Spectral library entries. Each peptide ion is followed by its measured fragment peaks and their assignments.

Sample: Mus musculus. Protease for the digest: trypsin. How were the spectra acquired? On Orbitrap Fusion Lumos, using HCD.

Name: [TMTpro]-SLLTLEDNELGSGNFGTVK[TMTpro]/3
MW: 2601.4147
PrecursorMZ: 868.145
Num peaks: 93
104.1070 3
107.7389 2
110.0711 6
113.5664 2
115.2554 2
120.0806 9 imm(F)
125.1147 3
135.6767 3
136.0759 7
140.3684 3
145.0608 5 internal GS
146.9137 3
155.0817 3
155.3630 3
158.9641 5
175.1189 8
178.2538 13
178.2635 63
196.0451 3
197.1508 4
201.1240 3 internal TV
225.9474 4
227.3064 4
230.0776 9 internal DN
230.1702 19
232.1766 4
244.0930 12 internal NE
248.8282 4
257.1398 5
262.1184 4 internal NF
305.2147 14 intact tag
322.1880 6
323.2253 4
341.1087 5 internal EDN-18
351.2295 8
359.1198 10 internal EDN
388.2878 8
392.2466 15 b1
407.7727 11
418.2985 4
450.3175 11
451.3202 100 y1
463.1941 8
473.2449 4
482.6010 4
487.5808 5
505.3290 22 b2
538.2979 5
539.3030 6
550.3886 36 y2
556.2275 5
568.3116 5
592.3465 8
595.8326 5
618.4150 60 b3
629.3457 5
651.3506 8
651.4398 21 y3
653.3306 4
660.3553 50
672.9746 4
675.4363 5
690.4468 10 y4-18
701.4518 24 b4-18
705.4305 7
706.4328 9
708.4585 71 y4
716.7856 5
718.4606 7
719.4632 58 b4
754.3573 12
814.5384 15 b5-18
832.5463 35 b5
854.5312 4
855.5299 28 y5
865.4049 11
961.5892 36 b6
1013.4940 6
1026.5931 10 y7
1058.6011 6 b7-18
1076.6193 34 b7
1094.5719 7
1095.5813 11
1113.6265 6 y8
1153.6150 8 y9-17
1170.6427 12 y9
1190.6549 17 b8
1223.1276 7
1291.7097 10 a9
1319.7057 26 b9
1432.7922 6 b10
1489.8123 5 b11
1526.1792 5
How sure: very strong, 99%